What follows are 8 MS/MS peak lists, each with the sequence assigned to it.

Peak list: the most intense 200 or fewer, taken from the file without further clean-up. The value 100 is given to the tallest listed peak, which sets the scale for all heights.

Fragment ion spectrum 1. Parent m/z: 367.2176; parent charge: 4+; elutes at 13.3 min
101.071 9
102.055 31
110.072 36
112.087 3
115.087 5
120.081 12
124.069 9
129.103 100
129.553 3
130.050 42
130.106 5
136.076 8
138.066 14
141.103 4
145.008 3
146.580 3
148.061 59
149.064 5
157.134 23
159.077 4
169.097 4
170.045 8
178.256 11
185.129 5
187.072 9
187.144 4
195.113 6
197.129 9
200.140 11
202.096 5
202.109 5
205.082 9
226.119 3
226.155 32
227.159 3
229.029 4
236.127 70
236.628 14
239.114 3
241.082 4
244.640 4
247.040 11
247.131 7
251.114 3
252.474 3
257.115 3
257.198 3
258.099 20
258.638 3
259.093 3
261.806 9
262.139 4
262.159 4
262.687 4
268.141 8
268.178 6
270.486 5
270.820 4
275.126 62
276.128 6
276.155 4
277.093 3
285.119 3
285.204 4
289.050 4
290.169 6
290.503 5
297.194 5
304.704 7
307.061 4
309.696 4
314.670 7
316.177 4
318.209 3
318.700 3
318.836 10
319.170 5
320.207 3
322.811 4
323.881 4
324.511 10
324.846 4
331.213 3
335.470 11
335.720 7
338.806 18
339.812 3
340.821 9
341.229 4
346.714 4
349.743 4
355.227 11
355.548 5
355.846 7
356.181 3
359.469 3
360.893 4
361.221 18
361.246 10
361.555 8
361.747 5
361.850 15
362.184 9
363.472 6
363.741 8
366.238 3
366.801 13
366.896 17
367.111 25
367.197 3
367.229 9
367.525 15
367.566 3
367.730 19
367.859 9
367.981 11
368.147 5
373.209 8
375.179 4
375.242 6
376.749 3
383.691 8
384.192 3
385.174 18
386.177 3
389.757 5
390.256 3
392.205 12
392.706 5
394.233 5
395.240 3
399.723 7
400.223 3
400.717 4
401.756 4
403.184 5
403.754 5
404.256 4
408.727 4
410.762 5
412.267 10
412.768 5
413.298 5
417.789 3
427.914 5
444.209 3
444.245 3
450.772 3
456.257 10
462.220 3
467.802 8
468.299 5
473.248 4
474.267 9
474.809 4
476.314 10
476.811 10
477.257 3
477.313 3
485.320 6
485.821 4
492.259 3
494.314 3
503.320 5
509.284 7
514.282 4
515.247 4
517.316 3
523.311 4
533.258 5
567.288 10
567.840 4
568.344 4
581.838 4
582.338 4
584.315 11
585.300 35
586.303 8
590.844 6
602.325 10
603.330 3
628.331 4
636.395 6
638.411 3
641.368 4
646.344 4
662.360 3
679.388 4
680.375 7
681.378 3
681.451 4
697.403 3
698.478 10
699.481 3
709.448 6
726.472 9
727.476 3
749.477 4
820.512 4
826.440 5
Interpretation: ALTHRKIIAKGEE (confidence 98%)
Calculated monoisotopic mass: 1464.8413 Da
Matched intensity: 17%
Protein: Unconventional myosin-Ic (MYO1C, O00159)
Position in protein: 352-364
Annotated peaks: 102.055 Imm-E; 110.072 Imm-H; 112.087 Imm-R-17; 130.050 y1-18; 148.061 y1; 149.064 y1 M+1; 157.134 a2; 185.129 b2; 259.093 y2-18; 290.169 b5^2; 314.670 y6-18^2; 394.233 y10^3; 401.756 b7-18^2; 410.762 b7^2; 427.914 y11^3; 444.209 y4-18; 462.220 y4; 494.314 b9-17^2; 515.247 y5-18; 533.258 y5; 581.838 y10-18^2; 582.338 y10-18^2 M+1; 590.844 y10^2; 628.331 y6-18; 641.368 y11^2; 646.344 y6; 820.512 b7

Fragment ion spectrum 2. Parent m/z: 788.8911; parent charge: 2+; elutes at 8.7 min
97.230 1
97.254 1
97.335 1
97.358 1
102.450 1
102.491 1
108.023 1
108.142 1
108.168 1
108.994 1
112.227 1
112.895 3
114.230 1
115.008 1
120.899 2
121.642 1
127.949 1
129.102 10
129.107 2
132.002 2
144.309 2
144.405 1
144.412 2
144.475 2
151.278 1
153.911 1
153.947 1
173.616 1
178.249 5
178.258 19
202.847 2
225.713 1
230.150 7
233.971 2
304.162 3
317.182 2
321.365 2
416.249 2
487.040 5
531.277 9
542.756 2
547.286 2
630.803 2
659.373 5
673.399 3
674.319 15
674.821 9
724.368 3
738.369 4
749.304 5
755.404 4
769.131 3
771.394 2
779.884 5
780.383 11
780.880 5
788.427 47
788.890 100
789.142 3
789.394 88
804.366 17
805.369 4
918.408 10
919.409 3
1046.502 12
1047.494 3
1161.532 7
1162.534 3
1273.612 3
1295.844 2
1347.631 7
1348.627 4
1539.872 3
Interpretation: TKSVDKNPC[Carbamidomethyl]KDRE (confidence 99%)
Calculated monoisotopic mass: 1575.7675 Da
Matched intensity: 69%
Protein: E3 ubiquitin-protein ligase RBBP6 (RBBP6, Q7Z6E9)
Position in protein: 1558-1570
Annotated peaks: 230.150 b2; 304.162 y2; 317.182 b3; 416.249 b4; 531.277 b5; 547.286 y4; 630.803 y10^2; 659.373 b6; 674.319 y11^2; 674.821 y11^2 M+1; 738.369 y12^2; 755.404 b7-18; 779.884 precursor-18^2; 780.383 precursor-17^2; 780.880 precursor-17^2 M+1; 788.890 precursor^2; 789.394 precursor^2 M+1; 804.366 y6; 805.369 y6 M+1; 918.408 y7; 919.409 y7 M+1; 1046.502 y8; 1161.532 y9; 1162.534 y9 M+1; 1273.612 b11; 1347.631 y11; 1348.627 y11 M+1

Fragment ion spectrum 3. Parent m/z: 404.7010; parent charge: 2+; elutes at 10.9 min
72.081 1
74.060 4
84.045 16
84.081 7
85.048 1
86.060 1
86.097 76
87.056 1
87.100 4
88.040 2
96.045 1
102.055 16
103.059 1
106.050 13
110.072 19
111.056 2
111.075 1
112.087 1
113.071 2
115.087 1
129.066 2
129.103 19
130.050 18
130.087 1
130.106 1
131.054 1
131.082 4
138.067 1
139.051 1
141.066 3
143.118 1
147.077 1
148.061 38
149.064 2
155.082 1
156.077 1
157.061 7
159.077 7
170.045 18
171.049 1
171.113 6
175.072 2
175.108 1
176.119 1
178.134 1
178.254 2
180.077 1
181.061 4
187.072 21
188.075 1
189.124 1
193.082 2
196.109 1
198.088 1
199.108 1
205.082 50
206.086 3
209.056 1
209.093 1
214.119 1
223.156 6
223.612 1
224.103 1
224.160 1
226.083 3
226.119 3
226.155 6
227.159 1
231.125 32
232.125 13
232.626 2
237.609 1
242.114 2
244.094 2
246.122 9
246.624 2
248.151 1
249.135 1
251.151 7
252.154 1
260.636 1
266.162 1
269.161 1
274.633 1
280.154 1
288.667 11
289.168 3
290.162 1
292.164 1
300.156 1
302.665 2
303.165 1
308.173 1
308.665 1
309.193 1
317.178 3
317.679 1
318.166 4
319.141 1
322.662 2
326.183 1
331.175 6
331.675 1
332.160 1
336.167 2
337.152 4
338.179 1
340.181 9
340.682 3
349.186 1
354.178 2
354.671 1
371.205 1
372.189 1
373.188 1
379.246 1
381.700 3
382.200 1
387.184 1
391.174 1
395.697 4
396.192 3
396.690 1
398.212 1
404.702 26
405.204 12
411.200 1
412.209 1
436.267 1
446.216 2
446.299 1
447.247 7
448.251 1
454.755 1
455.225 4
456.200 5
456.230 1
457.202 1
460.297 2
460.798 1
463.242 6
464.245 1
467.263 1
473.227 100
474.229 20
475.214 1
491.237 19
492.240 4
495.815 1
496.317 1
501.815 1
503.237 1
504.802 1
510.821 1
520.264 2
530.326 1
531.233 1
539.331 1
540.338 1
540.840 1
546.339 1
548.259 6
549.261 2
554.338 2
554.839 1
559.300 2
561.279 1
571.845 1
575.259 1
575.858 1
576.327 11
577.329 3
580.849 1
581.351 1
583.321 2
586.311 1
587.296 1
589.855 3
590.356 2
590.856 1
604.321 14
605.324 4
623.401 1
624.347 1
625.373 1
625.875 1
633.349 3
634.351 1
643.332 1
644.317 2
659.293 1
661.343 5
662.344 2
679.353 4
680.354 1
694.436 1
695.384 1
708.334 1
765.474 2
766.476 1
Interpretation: [Gln->pyro-Glu]-QNKHIGE (confidence 99%)
Calculated monoisotopic mass: 807.3875 Da
Matched intensity: 69%
Protein: Glutamyl endopeptidase (sspA, P0C1U8)
Position in protein: 172-178
Annotated peaks: 84.045 a1; 84.081 Imm-K-17; 85.048 a1 M+1; 86.097 Imm-L/I; 87.056 Imm-N; 87.100 Imm-L/I M+1; 102.055 Imm-E; 103.059 Imm-E M+1; 110.072 Imm-H; 111.075 Imm-H M+1; 130.050 y1-18; 131.054 y1-18 M+1; 143.118 IG-28 internal; 148.061 y1; 149.064 y1 M+1; 171.113 IG internal; 187.072 y2-18; 188.075 y2-18 M+1; 198.088 a2; 205.082 y2; 206.086 y2 M+1; 209.056 b2-17; 223.156 HI-28 internal; 224.160 HI-28 internal M+1; 226.083 b2; 237.609 b4-17^2; 246.122 b4^2; 246.624 b4^2 M+1; 251.151 HI internal; 252.154 HI internal M+1; 266.162 KH internal; 292.164 y5^2; 300.156 y3-18; 302.665 b5^2; 303.165 b5^2 M+1; 308.173 HIG internal; 318.166 y3; 322.662 b6-17^2; 326.183 a3; 331.175 b6^2; 331.675 b6^2 M+1; 336.167 b3-18; 337.152 b3-17; 340.181 y6-18^2; 340.682 y6-18^2 M+1; 349.186 y6^2; 354.178 b3; 379.246 KHI internal; 395.697 precursor-18^2; 396.192 precursor-17^2; 396.690 precursor-17^2 M+1; 404.702 precursor^2; 405.204 precursor^2 M+1; 436.267 KHIG internal; 455.225 y4; 456.230 y4 M+1; 463.242 a4; 464.245 a4 M+1; 473.227 b4-18; 474.229 b4-18 M+1; 491.237 b4; 492.240 b4 M+1; 576.327 a5; 577.329 a5 M+1; 583.321 y5; 586.311 b5-18; 587.296 b5-17; 604.321 b5; 605.324 b5 M+1; 633.349 a6; 634.351 a6 M+1; 643.332 b6-18; 644.317 b6-17; 661.343 b6; 662.344 b6 M+1; 679.353 y6-18; 680.354 y6-18 M+1

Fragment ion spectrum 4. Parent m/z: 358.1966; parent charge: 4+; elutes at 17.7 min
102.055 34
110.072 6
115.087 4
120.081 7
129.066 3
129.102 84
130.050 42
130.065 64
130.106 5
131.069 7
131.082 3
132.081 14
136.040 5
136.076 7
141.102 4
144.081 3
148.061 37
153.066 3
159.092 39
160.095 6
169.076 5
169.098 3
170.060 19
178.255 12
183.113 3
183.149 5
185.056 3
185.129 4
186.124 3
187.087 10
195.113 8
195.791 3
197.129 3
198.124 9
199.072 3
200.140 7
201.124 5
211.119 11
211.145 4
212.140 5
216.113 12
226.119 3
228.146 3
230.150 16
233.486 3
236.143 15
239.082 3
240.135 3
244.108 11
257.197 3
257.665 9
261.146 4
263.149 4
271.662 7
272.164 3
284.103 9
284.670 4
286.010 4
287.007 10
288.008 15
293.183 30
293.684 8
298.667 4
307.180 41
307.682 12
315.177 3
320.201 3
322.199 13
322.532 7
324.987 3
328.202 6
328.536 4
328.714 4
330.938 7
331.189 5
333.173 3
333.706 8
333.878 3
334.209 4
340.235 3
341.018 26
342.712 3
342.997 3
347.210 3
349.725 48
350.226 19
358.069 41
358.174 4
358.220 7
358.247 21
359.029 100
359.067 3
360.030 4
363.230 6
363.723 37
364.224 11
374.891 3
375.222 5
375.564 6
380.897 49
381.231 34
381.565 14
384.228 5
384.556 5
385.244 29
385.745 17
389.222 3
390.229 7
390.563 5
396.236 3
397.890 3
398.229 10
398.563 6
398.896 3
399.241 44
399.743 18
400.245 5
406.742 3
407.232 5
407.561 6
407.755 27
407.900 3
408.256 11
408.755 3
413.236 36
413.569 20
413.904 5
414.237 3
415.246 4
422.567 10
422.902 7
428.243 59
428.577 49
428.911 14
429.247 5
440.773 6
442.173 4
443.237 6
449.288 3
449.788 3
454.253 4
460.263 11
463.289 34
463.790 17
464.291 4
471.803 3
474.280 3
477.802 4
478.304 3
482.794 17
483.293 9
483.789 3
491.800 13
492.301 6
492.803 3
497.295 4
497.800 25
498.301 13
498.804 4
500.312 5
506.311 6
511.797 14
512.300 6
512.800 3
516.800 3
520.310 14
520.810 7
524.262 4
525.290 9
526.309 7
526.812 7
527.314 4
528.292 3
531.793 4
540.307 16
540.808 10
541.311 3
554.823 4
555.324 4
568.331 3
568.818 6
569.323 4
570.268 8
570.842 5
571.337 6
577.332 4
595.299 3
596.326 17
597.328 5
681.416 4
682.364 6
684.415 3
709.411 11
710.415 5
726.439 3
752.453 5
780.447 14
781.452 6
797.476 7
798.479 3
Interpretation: ARSRAALAKGWNE (confidence 99%)
Calculated monoisotopic mass: 1428.7586 Da
Matched intensity: 33%
Protein: Something about silencing protein 10 (UTP3, Q9NQZ2)
Position in protein: 54-66
Annotated peaks: 102.055 Imm-E; 130.050 y1-18; 148.061 y1; 159.092 Imm-W; 160.095 Imm-W M+1; 211.119 b2-17; 228.146 b2; 236.143 b4^2; 263.149 b5-17^2; 271.662 b5^2; 272.164 b5^2 M+1; 298.667 b6-17^2; 307.180 b6^2; 307.682 b6^2 M+1; 315.177 b3; 328.202 b10^3; 328.536 b10^3 M+1; 363.723 b7^2; 364.224 b7^2 M+1; 390.229 b11^3; 390.563 b11^3 M+1; 399.241 b8^2; 399.743 b8^2 M+1; 400.245 RSR internal; 428.243 b12^3; 428.577 b12^3 M+1; 428.911 b12^3 M+2; 429.247 b12^3 M+3; 443.237 AKGW internal; 454.253 b4-17; 463.289 b9^2; 463.790 b9^2 M+1; 464.291 b9^2 M+2; 482.794 b10-18^2; 483.293 b10-18^2 M+1; 491.800 b10^2; 492.301 b10^2 M+1; 492.803 b10^2 M+2; 525.290 b5-17; 596.326 b6-17; 597.328 b6-17 M+1; 709.411 b7-17; 710.415 b7-17 M+1; 726.439 b7; 780.447 b8-17; 781.452 b8-17 M+1; 797.476 b8; 798.479 b8 M+1

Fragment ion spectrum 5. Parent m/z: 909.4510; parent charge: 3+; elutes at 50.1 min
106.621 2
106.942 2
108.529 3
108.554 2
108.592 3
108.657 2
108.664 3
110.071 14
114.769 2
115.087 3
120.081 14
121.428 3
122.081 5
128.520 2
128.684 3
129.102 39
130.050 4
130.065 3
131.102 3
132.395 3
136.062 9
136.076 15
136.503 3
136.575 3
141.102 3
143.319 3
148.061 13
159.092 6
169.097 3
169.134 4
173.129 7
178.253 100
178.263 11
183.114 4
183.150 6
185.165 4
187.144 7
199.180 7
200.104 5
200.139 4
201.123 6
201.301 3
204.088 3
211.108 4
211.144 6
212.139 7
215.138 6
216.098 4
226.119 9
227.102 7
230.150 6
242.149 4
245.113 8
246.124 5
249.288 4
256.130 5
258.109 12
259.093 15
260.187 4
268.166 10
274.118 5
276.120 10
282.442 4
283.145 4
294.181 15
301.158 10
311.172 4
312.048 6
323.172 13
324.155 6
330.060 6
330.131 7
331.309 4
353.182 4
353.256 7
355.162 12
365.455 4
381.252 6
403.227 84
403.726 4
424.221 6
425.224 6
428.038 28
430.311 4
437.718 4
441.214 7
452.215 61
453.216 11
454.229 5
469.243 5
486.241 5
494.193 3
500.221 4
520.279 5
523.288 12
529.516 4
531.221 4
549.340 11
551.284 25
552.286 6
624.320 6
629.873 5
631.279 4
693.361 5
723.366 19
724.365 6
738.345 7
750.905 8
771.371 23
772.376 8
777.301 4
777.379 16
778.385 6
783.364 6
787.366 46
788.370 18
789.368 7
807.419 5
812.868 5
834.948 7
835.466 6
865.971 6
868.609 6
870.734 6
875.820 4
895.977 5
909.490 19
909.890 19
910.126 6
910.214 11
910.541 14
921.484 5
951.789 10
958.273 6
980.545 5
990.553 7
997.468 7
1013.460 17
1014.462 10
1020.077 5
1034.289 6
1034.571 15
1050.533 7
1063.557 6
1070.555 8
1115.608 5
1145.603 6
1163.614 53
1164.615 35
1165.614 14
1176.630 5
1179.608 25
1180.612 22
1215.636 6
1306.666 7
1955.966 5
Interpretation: LPGLPAPSMGLEPPQEVPEPPVM[Oxidation]AQE (confidence 90%)
Calculated monoisotopic mass: 2725.3343 Da
Matched intensity: 36%
Protein: Protein SON (SON, P18583)
Position in protein: 453-478
Annotated peaks: 130.050 y1-18; 148.061 y1; 183.150 a2; 211.144 b2; 256.130 APS internal; 258.109 y2-18; 259.093 y2-17; 268.166 b3; 276.120 y2; 294.181 PPV internal; 323.172 PPQ internal; 324.155 EPP internal; 330.131 y3-17; 353.182 PAPS internal; 353.256 a4; 355.162 PQE internal; 381.252 b4; 441.214 PPVM[Oxidation] internal; 452.215 EPPQ internal; 453.216 EPPQ internal M+1; 454.229 PQEV internal; 486.241 PSMGL internal; 494.193 y4; 520.279 PEPPV internal; 549.340 b6; 551.284 PPQEV internal; 552.286 PPQEV internal M+1; 723.366 y7-64; 724.365 y7-64 M+1; 787.366 y7; 788.370 y7 M+1; 789.368 y7 M+2; 921.484 b10; 1013.460 y9; 1014.462 y9 M+1; 1034.571 b11; 1145.603 b12-18; 1163.614 b12; 1164.615 b12 M+1; 1165.614 b12 M+2

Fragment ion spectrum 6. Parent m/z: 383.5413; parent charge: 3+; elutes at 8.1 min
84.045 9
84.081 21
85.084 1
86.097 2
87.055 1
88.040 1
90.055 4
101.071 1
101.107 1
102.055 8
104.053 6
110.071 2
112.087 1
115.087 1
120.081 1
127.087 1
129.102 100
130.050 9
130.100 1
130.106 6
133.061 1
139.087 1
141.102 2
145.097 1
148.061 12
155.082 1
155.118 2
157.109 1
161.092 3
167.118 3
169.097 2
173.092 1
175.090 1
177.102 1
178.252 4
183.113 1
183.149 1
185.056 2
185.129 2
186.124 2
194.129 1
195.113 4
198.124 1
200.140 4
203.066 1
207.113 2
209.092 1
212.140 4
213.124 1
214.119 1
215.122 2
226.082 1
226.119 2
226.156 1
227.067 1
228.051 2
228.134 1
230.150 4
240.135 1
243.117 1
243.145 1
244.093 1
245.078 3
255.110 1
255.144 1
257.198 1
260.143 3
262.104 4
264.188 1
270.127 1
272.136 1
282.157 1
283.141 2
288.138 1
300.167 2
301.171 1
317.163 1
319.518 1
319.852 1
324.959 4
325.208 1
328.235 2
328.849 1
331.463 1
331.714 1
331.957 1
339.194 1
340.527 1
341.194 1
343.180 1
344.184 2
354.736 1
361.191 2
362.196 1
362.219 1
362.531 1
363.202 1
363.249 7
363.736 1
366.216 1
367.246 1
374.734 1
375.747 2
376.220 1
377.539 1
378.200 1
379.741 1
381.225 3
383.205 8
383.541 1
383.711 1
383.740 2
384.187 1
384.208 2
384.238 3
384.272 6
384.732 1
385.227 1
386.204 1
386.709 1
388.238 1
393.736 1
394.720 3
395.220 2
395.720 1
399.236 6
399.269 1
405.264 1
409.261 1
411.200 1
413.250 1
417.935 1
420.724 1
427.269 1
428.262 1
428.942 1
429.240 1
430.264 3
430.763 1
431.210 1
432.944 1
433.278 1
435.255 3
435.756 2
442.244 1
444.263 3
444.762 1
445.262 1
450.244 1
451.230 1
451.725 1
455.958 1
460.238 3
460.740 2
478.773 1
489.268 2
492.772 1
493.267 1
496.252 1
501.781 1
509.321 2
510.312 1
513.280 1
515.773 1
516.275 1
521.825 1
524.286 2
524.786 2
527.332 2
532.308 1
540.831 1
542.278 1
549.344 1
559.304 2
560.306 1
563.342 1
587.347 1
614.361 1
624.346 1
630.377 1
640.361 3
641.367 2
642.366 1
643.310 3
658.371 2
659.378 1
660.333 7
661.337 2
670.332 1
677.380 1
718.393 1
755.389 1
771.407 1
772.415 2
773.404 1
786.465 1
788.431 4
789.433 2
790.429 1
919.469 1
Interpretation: TKMKGNKVNE (confidence 99%)
Calculated monoisotopic mass: 1147.6019 Da
Matched intensity: 30%
Protein: GTP-binding protein 4 (GTPBP4, Q9BZE4)
Position in protein: 346-355
Annotated peaks: 84.045 Imm-E-18; 84.081 Imm-K-17; 85.084 Imm-K-17 M+1; 87.055 Imm-N; 101.107 Imm-K; 102.055 Imm-E; 104.053 Imm-M; 130.050 y1-18; 148.061 y1; 212.140 b2-18; 213.124 b2-17; 230.150 b2; 244.093 y2-18; 245.078 y2-17; 262.104 y2; 300.167 KGN internal; 301.171 KGN internal M+1; 317.163 MKG internal; 343.180 b3-18; 361.191 b3; 362.196 b3 M+1; 377.539 precursor-18^3; 383.541 precursor^3; 386.204 y7-17^2; 388.238 KMK internal; 399.236 GNKV internal; 428.262 KGNK internal; 431.210 MKGN internal; 435.255 b8-18^2; 435.756 b8-18^2 M+1; 444.263 b8^2; 444.762 b8^2 M+1; 445.262 KMKG internal; 451.230 y8-18^2; 451.725 y8-17^2; 460.238 y8^2; 460.740 y8^2 M+1; 489.268 y4; 492.772 b9-17^2; 515.773 y9-17^2; 516.275 y9-17^2 M+1; 524.286 y9^2; 524.786 y9^2 M+1; 643.310 y6-17; 660.333 y6; 661.337 y6 M+1; 919.469 y8

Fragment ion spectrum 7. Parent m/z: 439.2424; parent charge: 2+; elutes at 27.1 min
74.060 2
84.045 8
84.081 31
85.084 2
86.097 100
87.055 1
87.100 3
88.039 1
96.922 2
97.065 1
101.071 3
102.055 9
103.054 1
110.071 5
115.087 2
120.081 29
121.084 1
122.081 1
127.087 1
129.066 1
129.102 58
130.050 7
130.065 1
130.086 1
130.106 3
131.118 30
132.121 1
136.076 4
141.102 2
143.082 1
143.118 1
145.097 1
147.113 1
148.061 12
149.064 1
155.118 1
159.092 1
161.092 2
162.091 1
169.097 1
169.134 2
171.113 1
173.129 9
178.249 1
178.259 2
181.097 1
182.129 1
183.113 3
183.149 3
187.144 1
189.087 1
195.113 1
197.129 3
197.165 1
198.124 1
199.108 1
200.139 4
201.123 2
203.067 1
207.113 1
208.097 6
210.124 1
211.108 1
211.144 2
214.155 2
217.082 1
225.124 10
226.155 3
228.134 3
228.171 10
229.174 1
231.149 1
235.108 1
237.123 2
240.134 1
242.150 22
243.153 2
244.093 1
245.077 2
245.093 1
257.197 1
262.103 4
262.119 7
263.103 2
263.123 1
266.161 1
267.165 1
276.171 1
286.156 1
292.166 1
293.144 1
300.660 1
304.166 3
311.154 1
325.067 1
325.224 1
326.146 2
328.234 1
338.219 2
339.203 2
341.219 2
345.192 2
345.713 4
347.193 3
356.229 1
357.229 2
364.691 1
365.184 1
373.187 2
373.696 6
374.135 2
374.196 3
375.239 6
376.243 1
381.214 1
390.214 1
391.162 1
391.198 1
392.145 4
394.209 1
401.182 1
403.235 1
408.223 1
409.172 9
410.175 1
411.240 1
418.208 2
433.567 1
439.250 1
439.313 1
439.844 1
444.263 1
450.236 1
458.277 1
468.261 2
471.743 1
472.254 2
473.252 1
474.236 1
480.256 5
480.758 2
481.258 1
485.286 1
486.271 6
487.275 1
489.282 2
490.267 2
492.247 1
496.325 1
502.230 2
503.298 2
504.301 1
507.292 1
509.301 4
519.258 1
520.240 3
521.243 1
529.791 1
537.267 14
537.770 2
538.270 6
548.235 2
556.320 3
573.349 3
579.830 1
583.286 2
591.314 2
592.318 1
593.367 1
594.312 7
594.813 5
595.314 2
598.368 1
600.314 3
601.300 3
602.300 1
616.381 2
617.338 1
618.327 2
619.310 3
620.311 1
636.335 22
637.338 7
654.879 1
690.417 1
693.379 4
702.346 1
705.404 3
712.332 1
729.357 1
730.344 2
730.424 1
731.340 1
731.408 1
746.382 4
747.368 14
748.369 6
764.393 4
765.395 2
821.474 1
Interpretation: LQVKFNE (confidence 99%)
Calculated monoisotopic mass: 876.4705 Da
Matched intensity: 56%
Protein: Myosin-9 (MYH9, P35579)
Position in protein: 1257-1263
Annotated peaks: 84.045 Imm-E-18; 84.081 Imm-K-17; 85.084 Imm-K-17 M+1; 86.097 Imm-L/I; 87.055 Imm-N; 87.100 Imm-L/I M+1; 101.071 Imm-Q; 102.055 Imm-E; 120.081 Imm-F; 121.084 Imm-F M+1; 130.050 y1-18; 148.061 y1; 149.064 y1 M+1; 200.139 QV-28 internal; 214.155 a2; 225.124 b2-17; 226.155 b4-18^2; 228.134 QV internal; 228.171 VK internal; 229.174 VK internal M+1; 242.150 b2; 243.153 b2 M+1; 244.093 y2-18; 245.077 y2-17; 262.103 y2; 262.119 FN internal; 263.123 FN internal M+1; 276.171 KF internal; 341.219 b3; 356.229 QVK internal; 373.696 y6-18^2; 374.196 y6-18^2 M+1; 375.239 VKF internal; 376.243 VKF internal M+1; 390.214 KFN internal; 391.162 y3-18; 392.145 y3-17; 409.172 y3; 410.175 y3 M+1; 489.282 VKFN internal; 503.298 QVKF internal; 504.301 QVKF internal M+1; 519.258 y4-18; 520.240 y4-17; 521.243 y4-17 M+1; 537.267 y4; 538.270 y4 M+1; 598.368 b5-18; 616.381 b5; 618.327 y5-18; 619.310 y5-17; 620.311 y5-17 M+1; 636.335 y5; 637.338 y5 M+1; 730.424 b6; 746.382 y6-18; 747.368 y6-17; 748.369 y6-17 M+1; 764.393 y6; 765.395 y6 M+1

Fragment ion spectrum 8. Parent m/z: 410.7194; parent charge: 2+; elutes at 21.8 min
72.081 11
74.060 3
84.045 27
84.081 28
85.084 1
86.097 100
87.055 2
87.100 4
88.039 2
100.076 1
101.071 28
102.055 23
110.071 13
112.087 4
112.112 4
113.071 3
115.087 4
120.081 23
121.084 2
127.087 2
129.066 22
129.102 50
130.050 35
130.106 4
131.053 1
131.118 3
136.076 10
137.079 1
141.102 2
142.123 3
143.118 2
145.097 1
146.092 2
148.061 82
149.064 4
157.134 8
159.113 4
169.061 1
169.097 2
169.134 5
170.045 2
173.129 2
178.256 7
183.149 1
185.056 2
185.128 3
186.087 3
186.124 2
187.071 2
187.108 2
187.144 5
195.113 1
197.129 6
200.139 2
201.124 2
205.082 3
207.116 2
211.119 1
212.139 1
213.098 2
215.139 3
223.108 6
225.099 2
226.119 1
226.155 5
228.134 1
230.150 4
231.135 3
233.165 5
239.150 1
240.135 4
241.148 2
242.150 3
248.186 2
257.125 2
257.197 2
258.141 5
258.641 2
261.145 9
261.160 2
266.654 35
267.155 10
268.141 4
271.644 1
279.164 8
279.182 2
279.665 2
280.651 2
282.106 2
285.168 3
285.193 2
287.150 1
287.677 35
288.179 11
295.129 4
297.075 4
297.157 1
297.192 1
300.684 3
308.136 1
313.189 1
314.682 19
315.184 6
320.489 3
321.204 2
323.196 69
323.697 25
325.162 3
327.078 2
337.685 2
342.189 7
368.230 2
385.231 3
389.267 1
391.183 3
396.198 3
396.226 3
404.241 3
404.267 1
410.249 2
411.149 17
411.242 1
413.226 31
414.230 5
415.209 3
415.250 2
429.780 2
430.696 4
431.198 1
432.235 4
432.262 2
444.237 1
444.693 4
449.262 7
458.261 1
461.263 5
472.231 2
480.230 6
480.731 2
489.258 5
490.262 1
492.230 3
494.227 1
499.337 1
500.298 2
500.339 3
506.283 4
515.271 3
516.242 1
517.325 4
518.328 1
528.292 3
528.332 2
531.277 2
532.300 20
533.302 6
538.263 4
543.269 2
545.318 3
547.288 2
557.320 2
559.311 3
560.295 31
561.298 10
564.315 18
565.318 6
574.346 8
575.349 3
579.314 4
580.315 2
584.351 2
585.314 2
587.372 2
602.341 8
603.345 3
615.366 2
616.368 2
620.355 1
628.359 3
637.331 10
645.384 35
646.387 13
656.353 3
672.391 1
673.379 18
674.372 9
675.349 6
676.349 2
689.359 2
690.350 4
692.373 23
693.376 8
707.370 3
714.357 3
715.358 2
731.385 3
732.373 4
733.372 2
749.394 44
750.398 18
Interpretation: AGQRFLE (confidence 99%)
Calculated monoisotopic mass: 819.4239 Da
Matched intensity: 50%
Annotated peaks: 84.045 Imm-E-18; 86.097 Imm-L/I; 87.100 Imm-L/I M+1; 101.071 a2; 102.055 Imm-E; 112.087 Imm-R-17; 120.081 Imm-F; 121.084 Imm-F M+1; 129.066 b2; 130.050 y1-18; 131.053 y1-18 M+1; 148.061 y1; 149.064 y1 M+1; 186.087 GQ internal; 207.116 b4^2; 233.165 FL-28 internal; 257.125 b3; 261.145 y2; 261.160 FL internal; 271.644 b5-18^2; 280.651 b5^2; 285.168 QR internal; 337.685 y5-18^2; 342.189 GQR internal; 385.231 a4; 396.198 b4-17; 413.226 b4; 414.230 b4 M+1; 432.235 QRF internal; 489.258 GQRF internal; 490.262 GQRF internal M+1; 532.300 a5; 533.302 a5 M+1; 543.269 b5-17; 545.318 QRFL internal; 547.288 y4-17; 560.295 b5; 561.298 b5 M+1; 564.315 y4; 565.318 y4 M+1; 645.384 a6; 646.387 a6 M+1; 656.353 b6-17; 673.379 b6; 675.349 y5-17; 676.349 y5-17 M+1; 692.373 y5; 693.376 y5 M+1; 731.385 y6-18; 732.373 y6-17; 733.372 y6-17 M+1; 749.394 y6; 750.398 y6 M+1

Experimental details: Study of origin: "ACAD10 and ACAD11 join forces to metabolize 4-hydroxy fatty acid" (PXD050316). Sample organism: Homo sapiens. The study examines how ACAD10 and ACAD11 metabolize 4-hydroxy fatty acids and how ACAD10 is internally cleaved during maturation. This dataset contains proteomic analysis of HA-tagged ACAD10 pulled down from HepG2 cells, used to map the internal cleavage site of ACAD10 by searching with trypsin or GluC (semi-specific) digestion settings. Conditions of this sample: material: cell lysate affinity pull-down; extract: anti-HA pull-down. The protease here was Glu-C. Which instrument and fragmentation? Orbitrap Fusion Lumos and HCD.